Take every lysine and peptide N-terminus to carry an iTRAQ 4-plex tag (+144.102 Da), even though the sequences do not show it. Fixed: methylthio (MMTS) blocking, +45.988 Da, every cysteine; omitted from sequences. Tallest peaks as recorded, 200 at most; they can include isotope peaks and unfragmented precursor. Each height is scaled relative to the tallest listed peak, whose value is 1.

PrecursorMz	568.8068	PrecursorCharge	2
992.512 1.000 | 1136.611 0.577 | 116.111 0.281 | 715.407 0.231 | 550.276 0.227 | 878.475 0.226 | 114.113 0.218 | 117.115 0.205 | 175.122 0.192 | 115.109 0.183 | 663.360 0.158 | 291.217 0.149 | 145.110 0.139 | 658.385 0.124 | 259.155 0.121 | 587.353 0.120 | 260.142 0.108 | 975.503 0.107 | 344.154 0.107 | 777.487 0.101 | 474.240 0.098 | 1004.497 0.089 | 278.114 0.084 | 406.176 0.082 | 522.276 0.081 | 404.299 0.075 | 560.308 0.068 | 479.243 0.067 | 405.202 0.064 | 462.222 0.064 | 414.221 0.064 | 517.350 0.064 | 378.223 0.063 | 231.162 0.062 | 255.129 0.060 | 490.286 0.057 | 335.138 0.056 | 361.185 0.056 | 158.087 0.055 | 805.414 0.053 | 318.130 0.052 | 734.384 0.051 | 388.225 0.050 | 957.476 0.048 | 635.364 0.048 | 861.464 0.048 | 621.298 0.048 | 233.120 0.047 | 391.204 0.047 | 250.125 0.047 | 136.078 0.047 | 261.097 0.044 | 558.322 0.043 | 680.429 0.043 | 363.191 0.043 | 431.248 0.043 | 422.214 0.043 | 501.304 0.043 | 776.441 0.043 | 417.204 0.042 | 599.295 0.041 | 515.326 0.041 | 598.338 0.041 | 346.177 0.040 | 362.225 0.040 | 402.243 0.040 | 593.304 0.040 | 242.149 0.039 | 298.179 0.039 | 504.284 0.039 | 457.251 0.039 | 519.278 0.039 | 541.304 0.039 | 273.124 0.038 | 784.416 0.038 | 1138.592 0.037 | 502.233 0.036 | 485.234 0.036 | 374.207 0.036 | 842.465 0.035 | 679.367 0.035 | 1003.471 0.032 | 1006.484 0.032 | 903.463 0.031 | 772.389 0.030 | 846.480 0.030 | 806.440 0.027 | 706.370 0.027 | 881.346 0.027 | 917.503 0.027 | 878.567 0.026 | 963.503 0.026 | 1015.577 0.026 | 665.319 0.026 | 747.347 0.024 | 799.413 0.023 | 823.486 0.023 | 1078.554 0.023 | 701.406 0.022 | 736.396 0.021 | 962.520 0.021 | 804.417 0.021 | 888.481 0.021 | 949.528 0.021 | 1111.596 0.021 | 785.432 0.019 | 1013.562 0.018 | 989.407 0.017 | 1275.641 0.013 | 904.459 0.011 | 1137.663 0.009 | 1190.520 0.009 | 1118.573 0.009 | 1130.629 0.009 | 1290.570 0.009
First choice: NYGALLADR
Confidence in the match: 99%
Formula: C47[13C]3H81N14[15N]O15; Precursor mass error: -10.3 ppm; Bonds covered: 7 of 8; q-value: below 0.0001; Residues the ladder does not order: A7-D8
Annotated peaks: 114.11 (reporter); 115.11 (reporter); 116.11 (reporter); 117.12 (reporter); 136.08 (imm Y); 145.11 (whole tag); 175.12 (y1); 231.16 (a1); 242.15 (internal GAL); 259.16 (b1); 273.12 (y2-NH3); 344.15 (y3-NH3); 361.19 (y3); 422.21 (b2); 479.24 (b3); 550.28 (b4); 560.31 (p-NH3(2+)); 587.35 (y5); 635.36 (a5); 658.39 (y6); 663.36 (b5); 715.41 (y7); 776.44 (b6); 861.46 (y8-NH3); 878.48 (y8); 962.52 (b8)

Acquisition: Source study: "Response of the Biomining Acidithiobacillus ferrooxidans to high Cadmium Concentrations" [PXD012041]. Sample species: Acidithiobacillus ferrooxidans ATCC 53993. Recorded for this sample: strain: ATCC 53993; material: cells; itraq mix: control (114), adapted to 100 mM CdSO4 (115), 60 min shock in 75 mM CdSO4 (116). The digest was prepared with trypsin. Measured on TripleTOF 5600.